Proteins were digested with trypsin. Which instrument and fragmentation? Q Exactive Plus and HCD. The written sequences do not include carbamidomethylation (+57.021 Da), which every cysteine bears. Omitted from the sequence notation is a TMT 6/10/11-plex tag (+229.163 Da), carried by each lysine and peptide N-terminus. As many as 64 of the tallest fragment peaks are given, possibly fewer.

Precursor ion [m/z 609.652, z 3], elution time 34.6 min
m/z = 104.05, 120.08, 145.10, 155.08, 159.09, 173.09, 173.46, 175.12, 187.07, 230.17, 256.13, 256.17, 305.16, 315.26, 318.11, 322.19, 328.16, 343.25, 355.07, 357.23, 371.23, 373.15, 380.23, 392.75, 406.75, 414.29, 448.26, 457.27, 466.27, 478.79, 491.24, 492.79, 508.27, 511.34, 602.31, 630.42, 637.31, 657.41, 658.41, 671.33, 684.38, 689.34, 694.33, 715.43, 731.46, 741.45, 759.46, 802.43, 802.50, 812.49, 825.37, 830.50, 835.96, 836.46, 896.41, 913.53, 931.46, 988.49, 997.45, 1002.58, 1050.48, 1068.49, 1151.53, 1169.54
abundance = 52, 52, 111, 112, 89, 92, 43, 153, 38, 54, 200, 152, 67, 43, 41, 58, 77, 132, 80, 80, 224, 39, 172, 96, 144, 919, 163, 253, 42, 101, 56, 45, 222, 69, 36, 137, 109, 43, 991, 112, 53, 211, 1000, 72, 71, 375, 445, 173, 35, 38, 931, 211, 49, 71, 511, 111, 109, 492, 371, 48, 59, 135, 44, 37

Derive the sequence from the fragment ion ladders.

Neutral precursor mass: 1825.934 Da, from m/z 609.652 at charge 3+.

With water plus a proton (19.018) as the starting point, the y ladder from the C-terminus reads:
y1 175.12: +156.10 = R
y2 322.19: +147.07 = F
y3 508.27: +186.08 = W
y4 637.31: +129.04 = E
y5 694.33: +57.02 = G
y6 825.37: +131.04 = M
y7 896.41: +71.04 = A
y8 997.45: +101.04 = T
y9 1068.49: +71.04 = A
y10 1169.54: +101.05 = T
Last y ion to whole peptide (MH+): 657.40 = residues not identified by this step

The b series is read from the N-terminus and starts from a proton (1.007):
b1 343.25: +342.24 = L/I with the terminal +229.16
b2 414.29: +71.04 = A
b3 511.34: +97.05 = P
b4 658.41: +147.07 = F
b5 759.46: +101.05 = T
b6 830.50: +71.04 = A
b8 1002.58: +172.08 = a gap, perhaps A + T

Match = IAPFTATAMGEWFR, mass (calc.) = 1825.939 Da. The masses do not tell L from I, so that choice is not read from the ladders.

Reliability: 99%
Explained peaks:
104.05,immonium M
120.08,immonium F
145.10,internal TA-CO
155.08,internal TA-H2O
159.09,immonium W
173.09,internal TA
175.12,y(1)
187.07,internal GE
230.17,whole tag
305.16,y(2)-NH3
315.26,a(1)
318.11,internal MGE
322.19,y(2)
343.25,b(1)
373.15,internal GEW
414.29,b(2)
491.24,y(3)-NH3
508.27,y(3)
511.34,b(3)
630.42,a(4)
637.31,y(4)
658.41,b(4)
694.33,y(5)
731.46,a(5)
741.45,b(5)-H2O
759.46,b(5)
802.50,a(6)
812.49,b(6)-H2O
825.37,y(6)
830.50,b(6)
896.41,y(7)
913.53,b(7)-H2O
997.45,y(8)
1002.58,b(8)
1050.48,y(9)-H2O
1068.49,y(9)
1151.53,y(10)-H2O
1169.54,y(10)